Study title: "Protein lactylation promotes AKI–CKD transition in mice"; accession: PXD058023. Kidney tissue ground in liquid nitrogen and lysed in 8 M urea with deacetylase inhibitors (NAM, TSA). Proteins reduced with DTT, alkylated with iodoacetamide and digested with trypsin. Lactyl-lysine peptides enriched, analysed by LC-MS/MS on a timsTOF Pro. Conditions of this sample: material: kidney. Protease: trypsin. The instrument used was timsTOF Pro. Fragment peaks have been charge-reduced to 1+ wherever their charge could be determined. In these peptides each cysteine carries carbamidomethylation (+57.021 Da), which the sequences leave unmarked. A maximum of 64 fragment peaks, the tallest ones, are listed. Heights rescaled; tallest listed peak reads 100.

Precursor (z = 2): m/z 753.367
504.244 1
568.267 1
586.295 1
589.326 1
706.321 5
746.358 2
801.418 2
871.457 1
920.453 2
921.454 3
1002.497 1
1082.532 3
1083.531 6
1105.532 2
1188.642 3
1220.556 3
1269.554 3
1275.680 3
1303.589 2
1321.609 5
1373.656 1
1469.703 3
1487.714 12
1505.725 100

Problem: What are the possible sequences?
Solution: ALTDGQK(hib)AMEAER, 90%

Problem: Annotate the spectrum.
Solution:
y4 504.244
y6 706.321
b8 871.457
y7 920.453
y7 M+1 921.454
b9 1002.497
y9 1105.532
y10 1220.556
y11-H2O 1303.589
y11 1321.609
parent 1505.725

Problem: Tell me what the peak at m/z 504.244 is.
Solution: m/z 504.244 = y4; the last 4 residues (EAER), charge 1+.